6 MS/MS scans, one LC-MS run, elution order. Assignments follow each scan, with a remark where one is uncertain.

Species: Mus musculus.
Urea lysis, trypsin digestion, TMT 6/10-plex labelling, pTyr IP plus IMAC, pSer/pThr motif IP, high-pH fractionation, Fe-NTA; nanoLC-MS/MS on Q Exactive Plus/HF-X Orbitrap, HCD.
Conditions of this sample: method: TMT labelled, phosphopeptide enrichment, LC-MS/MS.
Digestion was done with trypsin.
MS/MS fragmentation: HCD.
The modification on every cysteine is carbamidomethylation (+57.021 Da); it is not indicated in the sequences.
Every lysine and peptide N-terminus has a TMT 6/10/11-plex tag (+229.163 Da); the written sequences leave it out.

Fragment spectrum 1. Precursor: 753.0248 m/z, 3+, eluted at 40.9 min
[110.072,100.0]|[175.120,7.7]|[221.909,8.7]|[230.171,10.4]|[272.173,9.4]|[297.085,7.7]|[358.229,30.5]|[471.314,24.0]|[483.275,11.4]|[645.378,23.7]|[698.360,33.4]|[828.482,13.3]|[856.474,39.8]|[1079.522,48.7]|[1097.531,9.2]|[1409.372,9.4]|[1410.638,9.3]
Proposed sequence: QLSSPNHSPSQS(+79.97)PNQSPR (0.55); alternatively QLSSPNHS(+79.97)PSQSPNQSPR (0.15); alternatively QLSSPNHSPS(+79.97)QSPNQSPR (0.15)
The doubt is over which residue is modified.
Protein's organism: Mus musculus
Matched peaks, assuming the first: 110.072 imm(H) | 1079.522 y10-H3PO4 | 856.474 b6 | 698.360 y6 | 358.229 b1 | 471.314 b2 | 645.378 b4 | 828.482 a6 | 230.171 cleaved tag | 272.173 y2 | 175.120 y1

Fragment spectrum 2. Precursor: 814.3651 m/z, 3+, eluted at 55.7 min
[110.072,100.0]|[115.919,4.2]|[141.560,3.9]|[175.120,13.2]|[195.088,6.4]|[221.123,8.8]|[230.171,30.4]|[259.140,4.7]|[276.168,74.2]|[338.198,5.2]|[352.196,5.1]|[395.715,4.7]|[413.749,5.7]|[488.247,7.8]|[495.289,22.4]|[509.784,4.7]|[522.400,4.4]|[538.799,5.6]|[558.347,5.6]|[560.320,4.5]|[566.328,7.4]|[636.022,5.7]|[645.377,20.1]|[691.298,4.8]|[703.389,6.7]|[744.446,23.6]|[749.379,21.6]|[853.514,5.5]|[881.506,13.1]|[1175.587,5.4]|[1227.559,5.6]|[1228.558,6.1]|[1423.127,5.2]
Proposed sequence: LSQSVHHGASSEGS(+79.97)LS(+79.97)PDTR (0.25); alternatively LSQSVHHGASS(+79.97)EGSLS(+79.97)PDTR (0.20); alternatively LSQSVHHGAS(+79.97)SEGSLS(+79.97)PDTR (0.20); alternatively LSQSVHHGASS(+79.97)EGS(+79.97)LSPDTR (0.05); alternatively none of these (0.30)
The doubt is over which residue is modified.
Matched peaks, assuming the first: 110.072 imm(H) | 276.168 y2 | 230.171 cleaved tag | 744.446 b5 | 645.377 b4 | 175.120 y1 | 881.506 b6 | 488.247 y4 | 195.088 int HG | 558.347 b3 | 853.514 a6 | 509.784 b7++ | 259.140 y2-NH3

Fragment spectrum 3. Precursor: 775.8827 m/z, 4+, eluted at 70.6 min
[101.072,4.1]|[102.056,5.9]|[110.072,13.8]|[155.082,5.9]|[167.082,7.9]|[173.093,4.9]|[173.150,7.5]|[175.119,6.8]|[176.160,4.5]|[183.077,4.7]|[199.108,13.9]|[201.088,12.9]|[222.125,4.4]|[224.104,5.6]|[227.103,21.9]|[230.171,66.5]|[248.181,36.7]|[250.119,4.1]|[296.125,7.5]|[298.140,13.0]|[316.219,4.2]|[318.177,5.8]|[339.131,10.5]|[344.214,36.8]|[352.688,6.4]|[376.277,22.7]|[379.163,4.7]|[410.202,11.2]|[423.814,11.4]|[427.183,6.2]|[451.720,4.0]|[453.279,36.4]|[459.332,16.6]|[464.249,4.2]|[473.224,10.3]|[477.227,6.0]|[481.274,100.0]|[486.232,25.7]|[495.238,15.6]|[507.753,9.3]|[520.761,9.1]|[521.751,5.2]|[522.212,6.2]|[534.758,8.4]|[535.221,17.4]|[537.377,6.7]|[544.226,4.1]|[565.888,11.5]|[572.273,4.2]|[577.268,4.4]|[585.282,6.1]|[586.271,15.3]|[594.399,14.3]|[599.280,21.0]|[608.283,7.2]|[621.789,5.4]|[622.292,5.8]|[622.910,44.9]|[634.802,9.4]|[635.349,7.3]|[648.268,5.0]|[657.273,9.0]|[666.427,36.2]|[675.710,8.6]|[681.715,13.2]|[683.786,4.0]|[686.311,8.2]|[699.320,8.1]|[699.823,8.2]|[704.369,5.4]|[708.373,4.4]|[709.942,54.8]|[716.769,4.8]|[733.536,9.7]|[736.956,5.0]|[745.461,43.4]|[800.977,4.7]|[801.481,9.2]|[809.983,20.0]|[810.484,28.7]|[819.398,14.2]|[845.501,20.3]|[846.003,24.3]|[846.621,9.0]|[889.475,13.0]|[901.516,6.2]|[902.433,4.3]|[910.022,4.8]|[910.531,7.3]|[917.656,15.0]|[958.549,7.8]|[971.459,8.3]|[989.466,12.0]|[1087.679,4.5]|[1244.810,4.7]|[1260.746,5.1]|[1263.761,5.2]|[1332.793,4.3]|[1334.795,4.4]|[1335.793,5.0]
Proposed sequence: NHPGS(+79.97)DTS(+79.97)PEAEASSGGGGVALKK (0.85); alternatively NHPGS(+79.97)DT(+79.97)SPEAEASSGGGGVALKK (0.15)
The doubt is over which residue is modified.
Molecular formula: C116[13C]12H211N32[15N]3O49P2; Mass error: +4.3 ppm; Matched intensity: 65%; Bond coverage: 18 of 23; Protein's organism: Mus musculus
Matched peaks, assuming the first: 481.274 b2 | 230.171 cleaved tag | 709.942 y11++ | 622.910 y9++ | 745.461 y12++ | 344.214 b1 | 453.279 a2 | 666.427 y10++ | 810.484 y13++ isotope | 846.003 y14++ isotope | 376.277 y1 | 227.103 int PE | 845.501 y14++ | 809.983 y13++ | 459.332 y4++ | 917.656 y4 | 594.399 y8++ | 819.398 b6-H3PO4 | 199.108 int PE-CO | 110.072 imm(H) | 298.140 int PEA | 201.088 int EA | 565.888 y7++ | 423.814 y3++ | 410.202 b6-H3PO4++ | 733.536 y2 | 657.273 b10-H3PO4++ | 846.621 y3 | 958.549 y16++ | 910.531 y15++ isotope | 635.349 b4 | 537.377 y6++ | 352.688 b5-H3PO4++ | 427.183 int PEAE | 901.516 y15-NH3++ | 155.082 int PG | 102.056 imm(E) | 318.177 b4++ | 704.369 b5-H3PO4 | 173.093 int EA-CO | 910.022 y15++ | 1244.810 y9 | 183.077 int EA-H2O | 800.977 y13-H2O++ | 464.249 b2-NH3 | 316.219 a1 | 544.226 b8-H3PO4++

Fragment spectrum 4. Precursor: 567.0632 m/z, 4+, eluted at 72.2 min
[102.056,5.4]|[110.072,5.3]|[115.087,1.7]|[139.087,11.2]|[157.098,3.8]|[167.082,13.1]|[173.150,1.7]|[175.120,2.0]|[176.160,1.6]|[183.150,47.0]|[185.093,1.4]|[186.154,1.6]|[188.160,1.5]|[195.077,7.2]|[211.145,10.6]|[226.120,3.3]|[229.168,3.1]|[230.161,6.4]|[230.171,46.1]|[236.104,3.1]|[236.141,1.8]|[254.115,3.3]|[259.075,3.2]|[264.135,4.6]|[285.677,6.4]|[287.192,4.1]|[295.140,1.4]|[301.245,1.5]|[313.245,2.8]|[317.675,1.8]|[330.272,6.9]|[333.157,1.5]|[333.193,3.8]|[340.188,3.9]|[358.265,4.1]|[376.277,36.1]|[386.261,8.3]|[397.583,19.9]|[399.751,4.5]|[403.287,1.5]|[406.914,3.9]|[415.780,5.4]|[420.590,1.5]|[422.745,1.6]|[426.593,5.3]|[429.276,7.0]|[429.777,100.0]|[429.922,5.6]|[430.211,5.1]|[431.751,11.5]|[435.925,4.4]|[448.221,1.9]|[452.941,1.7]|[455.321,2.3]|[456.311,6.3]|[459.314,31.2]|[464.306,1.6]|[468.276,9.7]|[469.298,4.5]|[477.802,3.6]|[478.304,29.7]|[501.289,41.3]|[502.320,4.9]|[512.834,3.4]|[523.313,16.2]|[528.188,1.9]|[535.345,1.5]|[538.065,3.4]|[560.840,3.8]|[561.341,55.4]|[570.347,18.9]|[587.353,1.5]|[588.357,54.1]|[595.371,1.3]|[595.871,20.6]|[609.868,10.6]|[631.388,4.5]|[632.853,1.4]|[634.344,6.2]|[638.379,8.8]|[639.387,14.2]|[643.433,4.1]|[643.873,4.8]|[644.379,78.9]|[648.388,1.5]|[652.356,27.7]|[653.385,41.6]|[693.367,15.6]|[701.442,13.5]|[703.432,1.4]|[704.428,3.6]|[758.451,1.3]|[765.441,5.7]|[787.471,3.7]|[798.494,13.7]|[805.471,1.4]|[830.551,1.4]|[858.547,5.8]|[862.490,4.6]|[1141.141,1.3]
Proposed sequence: GVDKPPS(+79.97)PSPIEM(+15.99)K (0.90); alternatively GVDKPPSPS(+79.97)PIEM(+15.99)K (0.10)
The doubt is over which residue is modified.
Molecular formula: C89[13C]12H169N19[15N]3O31PS; Mass error: +6.2 ppm; Matched intensity: 67%; Bond coverage: 10 of 13; Protein's organism: Mus musculus
Matched peaks, assuming the first: 429.777 b4++ | 561.341 b7-H3PO4++ | 588.357 y3-CH4SO | 183.150 int PI-CO | 230.171 cleaved tag | 653.385 b9-H3PO4++ | 501.289 b3 | 376.277 y1 | 459.314 y2-CH4SO | 478.304 b5++ | 652.356 y3 | 570.347 int DKP | 523.313 y2 | 693.367 b9-H2O++ | 798.494 y5-CH4SO | 701.442 y4-CH4SO | 167.082 int PS-H2O | 431.751 y5++ | 211.145 int PI | 609.868 b8-H3PO4++ | 386.261 b2 | 634.344 y3-H2O | 858.547 b4 | 765.441 y4 | 102.056 imm(E) | 862.490 y5 | 469.298 b5-H2O++ | 399.751 y5-CH4SO++ | 358.265 a2 | 287.192 b1 | 340.188 int PIE | 157.098 int PS-CO | 455.321 int KP | 317.675 y3-H2O++ | 422.745 y5-H2O++ | 185.093 int PS | 830.551 a4 | 758.451 b11-H3PO4++

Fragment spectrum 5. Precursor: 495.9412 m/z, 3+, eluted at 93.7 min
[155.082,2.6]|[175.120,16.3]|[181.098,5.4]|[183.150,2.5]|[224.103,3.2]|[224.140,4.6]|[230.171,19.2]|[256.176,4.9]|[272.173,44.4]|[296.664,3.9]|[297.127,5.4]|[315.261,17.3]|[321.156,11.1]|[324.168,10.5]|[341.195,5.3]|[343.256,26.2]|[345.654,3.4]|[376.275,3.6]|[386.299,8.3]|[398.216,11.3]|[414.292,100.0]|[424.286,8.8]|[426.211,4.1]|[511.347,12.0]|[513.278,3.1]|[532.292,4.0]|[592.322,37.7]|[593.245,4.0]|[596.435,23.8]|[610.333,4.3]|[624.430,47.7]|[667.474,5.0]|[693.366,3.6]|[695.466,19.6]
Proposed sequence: LAPLATPPGS(+79.97)PR (0.99)
Molecular formula: C61[13C]4H110N16[15N]O20P; Mass error: +4.2 ppm; Matched intensity: 86%; Bond coverage: 9 of 11; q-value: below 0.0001; Protein's organism: Mus musculus
Matched peaks: 414.292 b2 | 624.430 b4 | 272.173 y2 | 592.322 y6-H3PO4 | 343.256 b1 | 596.435 a4 | 695.466 b5 | 230.171 cleaved tag | 315.261 a1 | 175.120 y1 | 511.347 b3 | 398.216 y4-H3PO4 | 386.299 a2 | 297.127 y5++ | 341.195 y3-H3PO4 | 667.474 a5 | 593.245 y5 | 296.664 y6-H3PO4++ | 693.366 y7-H3PO4 | 345.654 y6++ | 155.082 int PG

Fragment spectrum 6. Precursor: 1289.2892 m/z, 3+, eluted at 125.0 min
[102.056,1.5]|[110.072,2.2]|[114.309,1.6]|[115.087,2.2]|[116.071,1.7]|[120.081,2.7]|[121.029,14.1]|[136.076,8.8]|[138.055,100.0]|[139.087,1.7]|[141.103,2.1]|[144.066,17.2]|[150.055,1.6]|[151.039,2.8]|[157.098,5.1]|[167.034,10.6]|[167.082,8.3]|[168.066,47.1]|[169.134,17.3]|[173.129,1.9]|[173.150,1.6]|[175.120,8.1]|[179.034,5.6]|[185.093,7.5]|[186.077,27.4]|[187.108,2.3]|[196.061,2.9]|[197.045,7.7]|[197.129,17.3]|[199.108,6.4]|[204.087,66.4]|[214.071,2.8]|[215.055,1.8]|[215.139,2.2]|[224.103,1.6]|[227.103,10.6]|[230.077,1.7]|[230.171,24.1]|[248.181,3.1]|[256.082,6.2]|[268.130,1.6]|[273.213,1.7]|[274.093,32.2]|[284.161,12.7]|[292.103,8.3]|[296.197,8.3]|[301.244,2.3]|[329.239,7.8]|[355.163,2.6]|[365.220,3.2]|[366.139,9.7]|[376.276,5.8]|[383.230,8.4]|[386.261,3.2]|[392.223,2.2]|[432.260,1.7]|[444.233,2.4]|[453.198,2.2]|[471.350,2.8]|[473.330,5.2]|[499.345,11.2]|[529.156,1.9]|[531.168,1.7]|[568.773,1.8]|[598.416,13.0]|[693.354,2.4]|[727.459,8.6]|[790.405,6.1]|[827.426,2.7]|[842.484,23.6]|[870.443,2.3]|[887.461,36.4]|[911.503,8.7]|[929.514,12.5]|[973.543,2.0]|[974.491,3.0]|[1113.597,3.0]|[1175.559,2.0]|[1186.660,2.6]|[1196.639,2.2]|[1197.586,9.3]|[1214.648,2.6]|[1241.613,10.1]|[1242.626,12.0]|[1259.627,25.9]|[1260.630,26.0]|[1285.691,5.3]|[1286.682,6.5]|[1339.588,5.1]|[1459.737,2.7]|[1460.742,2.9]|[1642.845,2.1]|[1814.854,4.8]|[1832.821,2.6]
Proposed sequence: VGLVEDSPSTAGDGDDS(+79.97)PVVSLTVPSTSPPSSSGLSR (0.80); alternatively VGLVEDSPSTAGDGDDSPVVS(+79.97)LTVPSTSPPSSSGLSR (0.15)
The doubt is over which residue is modified.
Protein's organism: Mus musculus
Matched peaks, assuming the first: 887.461 y9 | 1260.630 y13 isotope | 1259.627 y13 | 230.171 cleaved tag | 842.484 b6 | 598.416 b4 | 284.161 int VPS | 929.514 b7 | 1242.626 y13-H2O isotope | 499.345 b3 | 1241.613 y13-H2O | 911.503 b7-H2O | 727.459 b5 | 383.230 int PVVS | 296.197 int PVV | 175.120 y1 | 329.239 b1 | 790.405 y8 | 1285.691 b11 | 386.261 b2 | 1113.597 b9 | 974.491 y10 | 1460.742 y15 isotope | 471.350 a3 | 1459.737 y15 | 1186.660 a10 | 1214.648 b10 | 693.354 y7 | 444.233 y9++ | 301.244 a1 | 1196.639 b10-H2O | 1642.845 y17-NH3 | 230.077 int GDG | 432.260 y4 | 102.056 imm(E)